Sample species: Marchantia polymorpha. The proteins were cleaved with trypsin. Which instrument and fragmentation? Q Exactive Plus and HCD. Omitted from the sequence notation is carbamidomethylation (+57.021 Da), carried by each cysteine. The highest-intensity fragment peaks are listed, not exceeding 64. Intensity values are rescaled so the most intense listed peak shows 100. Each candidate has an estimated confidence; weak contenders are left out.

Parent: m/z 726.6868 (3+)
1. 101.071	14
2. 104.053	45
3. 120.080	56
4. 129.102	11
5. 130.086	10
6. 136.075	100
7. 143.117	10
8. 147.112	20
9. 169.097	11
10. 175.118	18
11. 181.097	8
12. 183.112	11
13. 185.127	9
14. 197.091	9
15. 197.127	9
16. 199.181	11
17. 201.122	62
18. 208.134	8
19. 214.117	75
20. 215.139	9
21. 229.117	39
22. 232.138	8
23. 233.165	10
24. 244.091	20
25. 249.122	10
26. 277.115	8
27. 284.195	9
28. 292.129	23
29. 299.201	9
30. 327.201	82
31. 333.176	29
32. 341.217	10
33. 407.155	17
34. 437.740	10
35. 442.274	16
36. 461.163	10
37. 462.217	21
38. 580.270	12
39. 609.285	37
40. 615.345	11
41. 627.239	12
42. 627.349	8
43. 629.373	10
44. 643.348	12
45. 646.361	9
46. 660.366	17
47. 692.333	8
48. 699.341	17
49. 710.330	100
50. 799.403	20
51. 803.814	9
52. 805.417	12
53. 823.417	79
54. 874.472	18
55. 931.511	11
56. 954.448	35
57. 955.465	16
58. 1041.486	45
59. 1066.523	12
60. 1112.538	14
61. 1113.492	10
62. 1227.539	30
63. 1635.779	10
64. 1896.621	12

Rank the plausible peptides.
VNLLGYYQDASMLTFEGEK
ID confidence: 99%
Alternative assignments: none found

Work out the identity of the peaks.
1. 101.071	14 [immonium Q]
2. 104.053	45 [immonium M]
3. 120.080	56 [immonium F]
4. 129.102	11 [y1-H2O]
5. 130.086	10 [y1-NH3]
6. 136.075	100 [immonium Y]
7. 143.117	10 [?]
8. 147.112	20 [y1]
9. 169.097	11 [?]
10. 175.118	18 [?]
11. 181.097	8 [?]
12. 183.112	11 [?]
13. 185.127	9 [?]
14. 197.091	9 [b2-NH3]
15. 197.127	9 [int LT-H2O]
16. 199.181	11 [?]
17. 201.122	62 [?]
18. 208.134	8 [?]
19. 214.117	75 [b2]
20. 215.139	9 [int LT]
21. 229.117	39 [?]
22. 232.138	8 [?]
23. 233.165	10 [?]
24. 244.091	20 [int QD]
25. 249.122	10 [int TF]
26. 277.115	8 [int FE]
27. 284.195	9 [int LLG]
28. 292.129	23 [int YQ]
29. 299.201	9 [a3]
30. 327.201	82 [b3]
31. 333.176	29 [y3]
32. 341.217	10 [int NLL]
33. 407.155	17 [int YQD]
34. 437.740	10 [?]
35. 442.274	16 [?]
36. 461.163	10 [?]
37. 462.217	21 [y4]
38. 580.270	12 [?]
39. 609.285	37 [y5]
40. 615.345	11 [?]
41. 627.239	12 [?]
42. 627.349	8 [?]
43. 629.373	10 [?]
44. 643.348	12 [b6-NH3]
45. 646.361	9 [?]
46. 660.366	17 [b6]
47. 692.333	8 [?]
48. 699.341	17 [?]
49. 710.330	100 [y6]
50. 799.403	20 [?]
51. 803.814	9 [?]
52. 805.417	12 [b7-H2O]
53. 823.417	79 [y7]
54. 874.472	18 [?]
55. 931.511	11 [?]
56. 954.448	35 [y8]
57. 955.465	16 [?]
58. 1041.486	45 [y9]
59. 1066.523	12 [b9]
60. 1112.538	14 [y10]
61. 1113.492	10 [?]
62. 1227.539	30 [y11]
63. 1635.779	10 [?]
64. 1896.621	12 [?]

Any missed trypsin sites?
There are none.

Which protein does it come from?
NTF2 domain-containing protein (AXG93_3893s1140, A0A176WD17), residues 142 to 160; it is shared, with other genes numbering 1.

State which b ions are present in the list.
b2, b3, b6 and b9.

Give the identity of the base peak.
Peak m/z 136.075 -> immonium Y: the immonium ion of tyrosine.